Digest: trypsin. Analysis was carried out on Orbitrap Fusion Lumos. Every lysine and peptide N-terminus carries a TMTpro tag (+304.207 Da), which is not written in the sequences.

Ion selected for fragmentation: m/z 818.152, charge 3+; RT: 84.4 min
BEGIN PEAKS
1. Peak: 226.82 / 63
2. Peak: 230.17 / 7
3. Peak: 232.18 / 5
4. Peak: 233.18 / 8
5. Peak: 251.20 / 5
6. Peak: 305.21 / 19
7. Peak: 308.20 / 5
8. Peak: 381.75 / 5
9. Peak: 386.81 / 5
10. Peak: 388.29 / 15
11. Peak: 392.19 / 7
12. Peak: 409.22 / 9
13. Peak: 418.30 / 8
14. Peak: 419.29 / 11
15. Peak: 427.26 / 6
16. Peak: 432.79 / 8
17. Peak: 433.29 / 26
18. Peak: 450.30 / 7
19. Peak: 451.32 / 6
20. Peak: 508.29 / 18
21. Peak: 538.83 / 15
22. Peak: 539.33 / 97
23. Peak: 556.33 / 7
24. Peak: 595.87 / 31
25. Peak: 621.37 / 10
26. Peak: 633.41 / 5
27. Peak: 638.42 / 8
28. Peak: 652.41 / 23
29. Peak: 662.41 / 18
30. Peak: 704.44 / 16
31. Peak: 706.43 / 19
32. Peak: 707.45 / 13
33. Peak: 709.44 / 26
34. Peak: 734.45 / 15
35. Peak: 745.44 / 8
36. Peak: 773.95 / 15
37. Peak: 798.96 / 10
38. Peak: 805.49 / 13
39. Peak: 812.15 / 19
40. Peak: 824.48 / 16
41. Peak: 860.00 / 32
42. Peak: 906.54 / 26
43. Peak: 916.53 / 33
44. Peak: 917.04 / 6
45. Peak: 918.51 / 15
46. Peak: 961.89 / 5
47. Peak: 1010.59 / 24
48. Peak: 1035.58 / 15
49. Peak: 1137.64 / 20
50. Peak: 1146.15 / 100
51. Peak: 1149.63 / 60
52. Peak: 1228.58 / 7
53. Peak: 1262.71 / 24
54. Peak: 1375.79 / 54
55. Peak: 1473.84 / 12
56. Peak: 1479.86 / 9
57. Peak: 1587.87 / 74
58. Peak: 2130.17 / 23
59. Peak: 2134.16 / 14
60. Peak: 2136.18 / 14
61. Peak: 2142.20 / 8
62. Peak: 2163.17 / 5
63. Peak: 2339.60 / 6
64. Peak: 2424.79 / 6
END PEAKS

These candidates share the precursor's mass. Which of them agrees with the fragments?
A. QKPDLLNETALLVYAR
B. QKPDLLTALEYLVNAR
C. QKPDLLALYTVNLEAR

The answer is QKPDLLNETALLVYAR, option A.

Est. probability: 99%
Peak assignments: {"305.21": "cleaved tag", "392.19": "y3-17", "409.22": "y3", "433.29": "b2^2+", "508.29": "y4", "539.33": "b4^2+", "595.87": "b5^2+", "621.37": "y5", "652.41": "b6^2+", "709.44": "b7^2+", "734.45": "y6", "773.95": "b8^2+", "805.49": "y7", "812.15": "prec-18^3+", "824.48": "b9^2+", "860.00": "b10^2+", "906.54": "y8", "916.53": "b11^2+", "1010.59": "y15^2+", "1035.58": "y9", "1149.63": "y10", "1262.71": "y11", "1375.79": "y12", "1587.87": "y14"}